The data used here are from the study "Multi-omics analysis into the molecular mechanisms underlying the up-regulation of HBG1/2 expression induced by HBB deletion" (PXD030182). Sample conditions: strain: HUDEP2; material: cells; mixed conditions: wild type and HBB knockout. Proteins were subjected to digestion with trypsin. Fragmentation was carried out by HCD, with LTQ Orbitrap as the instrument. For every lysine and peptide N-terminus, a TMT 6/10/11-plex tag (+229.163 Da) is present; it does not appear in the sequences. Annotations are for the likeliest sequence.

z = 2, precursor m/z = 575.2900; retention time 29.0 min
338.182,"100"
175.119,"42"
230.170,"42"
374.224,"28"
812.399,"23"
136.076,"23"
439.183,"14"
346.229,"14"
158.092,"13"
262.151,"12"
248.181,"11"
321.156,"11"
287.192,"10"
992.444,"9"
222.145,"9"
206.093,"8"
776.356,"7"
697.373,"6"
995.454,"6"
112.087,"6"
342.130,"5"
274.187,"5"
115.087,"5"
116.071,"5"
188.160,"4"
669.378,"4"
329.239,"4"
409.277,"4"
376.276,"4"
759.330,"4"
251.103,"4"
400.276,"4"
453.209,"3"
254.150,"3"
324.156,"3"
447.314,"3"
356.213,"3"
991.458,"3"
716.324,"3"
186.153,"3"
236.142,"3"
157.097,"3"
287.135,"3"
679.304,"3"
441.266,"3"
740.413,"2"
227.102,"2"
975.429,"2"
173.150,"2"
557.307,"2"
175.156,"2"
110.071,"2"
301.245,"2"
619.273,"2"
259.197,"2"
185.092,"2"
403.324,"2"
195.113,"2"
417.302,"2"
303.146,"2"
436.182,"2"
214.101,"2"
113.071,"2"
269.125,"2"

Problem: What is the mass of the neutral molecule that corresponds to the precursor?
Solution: (m/z − 1.00728) × 2 = 1148.565 Da.

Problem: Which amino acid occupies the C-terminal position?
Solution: R (arginine).

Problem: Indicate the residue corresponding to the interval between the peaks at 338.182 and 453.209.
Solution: The interval measures 115.027 and matches aspartate (D), residue mass 115.027.

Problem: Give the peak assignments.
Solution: 175.119 y1 | 338.182 y2 | 453.209 y3 | 679.304 y5 | 776.356 y6 | 287.192 b1 | 374.224 b2 | 697.373 b5 | 812.399 b6 | 158.092 y1-NH3 | 321.156 y2-NH3 | 436.182 y3-NH3 | 759.330 y6-NH3 | 356.213 b2-H2O | 259.197 a1 | 346.229 a2 | 669.378 a5 | 157.097 SP-CO internal | 185.092 SP internal | 195.113 PP internal | 227.102 PE internal | 324.156 PPE internal | 342.130 PED internal | 439.183 PPED internal | 112.087 immonium R-NH3 | 136.076 immonium Y | 230.170 intact tag

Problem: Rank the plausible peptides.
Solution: GSPPEDYR
Match probability: 0.99

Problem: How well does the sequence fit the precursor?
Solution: The error is -0.9 ppm relative to the theoretical m/z of 575.2905.

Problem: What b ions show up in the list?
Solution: b1, b2, b5 and b6.